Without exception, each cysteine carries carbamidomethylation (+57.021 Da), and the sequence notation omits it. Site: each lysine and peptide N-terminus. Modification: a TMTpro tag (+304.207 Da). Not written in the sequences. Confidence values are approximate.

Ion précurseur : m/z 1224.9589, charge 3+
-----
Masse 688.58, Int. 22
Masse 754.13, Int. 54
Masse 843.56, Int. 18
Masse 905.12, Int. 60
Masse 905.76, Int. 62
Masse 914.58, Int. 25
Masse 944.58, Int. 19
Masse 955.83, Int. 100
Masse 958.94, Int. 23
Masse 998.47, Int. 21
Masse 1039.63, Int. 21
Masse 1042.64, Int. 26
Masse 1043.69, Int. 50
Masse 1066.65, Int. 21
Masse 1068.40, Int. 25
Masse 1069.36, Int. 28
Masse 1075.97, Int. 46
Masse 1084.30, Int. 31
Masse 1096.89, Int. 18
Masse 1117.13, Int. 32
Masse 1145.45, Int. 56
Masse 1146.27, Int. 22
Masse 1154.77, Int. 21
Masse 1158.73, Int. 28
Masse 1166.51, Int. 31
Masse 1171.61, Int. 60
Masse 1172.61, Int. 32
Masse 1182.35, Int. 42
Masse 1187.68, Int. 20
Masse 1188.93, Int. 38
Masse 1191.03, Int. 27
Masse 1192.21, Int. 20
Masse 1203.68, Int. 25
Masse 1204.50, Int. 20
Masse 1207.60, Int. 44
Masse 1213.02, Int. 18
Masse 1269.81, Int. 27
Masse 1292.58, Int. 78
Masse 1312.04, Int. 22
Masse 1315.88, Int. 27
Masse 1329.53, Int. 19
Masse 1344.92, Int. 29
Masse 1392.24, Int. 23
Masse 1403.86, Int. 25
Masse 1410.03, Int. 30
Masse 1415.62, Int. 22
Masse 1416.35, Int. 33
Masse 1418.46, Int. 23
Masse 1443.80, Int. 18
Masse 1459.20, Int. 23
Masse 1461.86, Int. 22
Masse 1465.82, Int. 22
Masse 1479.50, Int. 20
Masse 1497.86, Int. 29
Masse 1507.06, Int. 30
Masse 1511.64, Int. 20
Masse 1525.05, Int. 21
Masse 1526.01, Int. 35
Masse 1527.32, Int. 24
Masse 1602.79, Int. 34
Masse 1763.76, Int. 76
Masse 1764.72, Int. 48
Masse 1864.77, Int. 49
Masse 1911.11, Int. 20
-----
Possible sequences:
1) LVPLQIQLTTLGNLTPSSTVFFCCDMQER, probability 0.90
Monoisotopic mass: 3671.8686 Da; Precursor mass error: -3.7 ppm; Backbone bonds with an ion: 10 of 28; Taxon: Homo sapiens; Residues the ladder does not order: L1-Q5, I6-Q7, L8-T9, T10-L11, G12-L14, P16-V20, C24-R29
Peak annotations:
m/z 905.12: b14^2+
m/z 955.83: b15^2+
m/z 998.47: y7
m/z 1096.89: b7
m/z 1145.45: y8
m/z 1146.27: y8 iso1
m/z 1182.35: y20^2+
m/z 1292.58: y9
m/z 1329.53: b22-H2O^2+
m/z 1410.03: y24^2+
m/z 1418.46: b23^2+
m/z 1507.06: b11-H2O
m/z 1525.05: b11
m/z 1763.76: y14
m/z 1764.72: y14 iso1
m/z 1864.77: y15

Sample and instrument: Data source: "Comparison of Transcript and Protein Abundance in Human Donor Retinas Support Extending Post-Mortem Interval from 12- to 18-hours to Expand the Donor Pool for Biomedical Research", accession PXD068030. The sample under study is from Homo sapiens. Experimental condition: material: retina (macular punch inferior to fovea); mixed in multiplex: post-mortem interval 12 h and 18 h, 7 donors; fraction: high pH fraction 50% acetonitrile. enzyme=trypsin. Mass spectrometer: Orbitrap Eclipse. Fragmentation method: CID. Low-resolution MS/MS; allow 0.5 m/z on fragment masses.